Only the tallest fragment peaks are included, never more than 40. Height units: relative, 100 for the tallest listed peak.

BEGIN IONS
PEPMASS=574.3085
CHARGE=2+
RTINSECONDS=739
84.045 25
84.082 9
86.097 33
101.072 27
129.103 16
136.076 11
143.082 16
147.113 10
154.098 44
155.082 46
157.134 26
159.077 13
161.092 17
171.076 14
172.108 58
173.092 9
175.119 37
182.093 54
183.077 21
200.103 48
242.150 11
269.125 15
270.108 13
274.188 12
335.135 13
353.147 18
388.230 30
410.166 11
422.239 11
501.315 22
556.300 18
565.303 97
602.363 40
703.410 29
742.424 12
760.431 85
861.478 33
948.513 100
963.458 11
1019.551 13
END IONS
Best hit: QASTGTTINVR - 99%
Molecular formula: C46H82N16O18; Precursor mass error: +2.7 ppm; Explained intensity: 73%; Backbone bonds with an ion: 10 of 10
Interpreted peaks: 84.045 is immonium Q-NH3, 86.097 is immonium L/I, 101.072 is a1, 159.077 is int AS, 172.108 is a2, 175.119 is y1, 182.093 is b2-H2O, 183.077 is b2-NH3, 200.103 is b2, 269.125 is b3-H2O, 270.108 is b3-NH3, 274.188 is y2, 388.230 is y3, 422.239 is y8-H2O²⁺, 501.315 is y4, 565.303 is prec-H2O²⁺, 602.363 is y5, 703.410 is y6, 742.424 is y7-H2O, 760.431 is y7, 861.478 is y8, 948.513 is y9, 1019.551 is y10

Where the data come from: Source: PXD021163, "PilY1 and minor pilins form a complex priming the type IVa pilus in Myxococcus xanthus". Species: Myxococcus xanthus DK 1622. Proteins were subjected to digestion with trypsin. What were the spectra measured on? Q Exactive.